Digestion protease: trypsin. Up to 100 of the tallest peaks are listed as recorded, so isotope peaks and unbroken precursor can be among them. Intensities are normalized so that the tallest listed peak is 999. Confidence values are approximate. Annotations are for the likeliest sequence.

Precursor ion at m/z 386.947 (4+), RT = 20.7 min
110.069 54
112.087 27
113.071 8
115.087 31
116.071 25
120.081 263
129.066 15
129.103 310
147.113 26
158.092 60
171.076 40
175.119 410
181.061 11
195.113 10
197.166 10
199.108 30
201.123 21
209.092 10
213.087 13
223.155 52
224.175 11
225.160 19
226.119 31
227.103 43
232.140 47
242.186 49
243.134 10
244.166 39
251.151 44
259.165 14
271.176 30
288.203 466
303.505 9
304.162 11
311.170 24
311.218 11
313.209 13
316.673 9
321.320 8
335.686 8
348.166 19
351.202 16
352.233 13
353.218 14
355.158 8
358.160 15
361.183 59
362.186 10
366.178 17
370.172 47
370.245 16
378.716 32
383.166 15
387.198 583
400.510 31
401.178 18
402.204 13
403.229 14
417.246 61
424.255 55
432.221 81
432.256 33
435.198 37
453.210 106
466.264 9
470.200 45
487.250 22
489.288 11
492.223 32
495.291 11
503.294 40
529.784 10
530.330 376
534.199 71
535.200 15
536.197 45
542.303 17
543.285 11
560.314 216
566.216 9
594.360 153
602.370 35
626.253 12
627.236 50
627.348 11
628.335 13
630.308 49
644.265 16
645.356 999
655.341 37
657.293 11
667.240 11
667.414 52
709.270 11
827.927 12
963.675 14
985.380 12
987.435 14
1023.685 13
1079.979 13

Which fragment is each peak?
175.119 y1 +R, 288.203 y2 +L, 403.229 y3 +D, 402.204 y6^2 +DER, 435.198 y10^3, 242.186 b2 +KL, 370.245 b3 +Q, 158.092 y1-17, 271.176 y2-17, 542.303 y4-17, 335.686 y5-18^2, 224.175 b2-18, 225.160 b2-17, 352.233 b3-18, 353.218 b3-17, 383.166 int(DER-18), 401.178 int(DER), 112.087 Imm-R-17

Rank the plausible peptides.
KLQEDQDERDLR
Chance of being right: 99%
Lower-ranked matches: none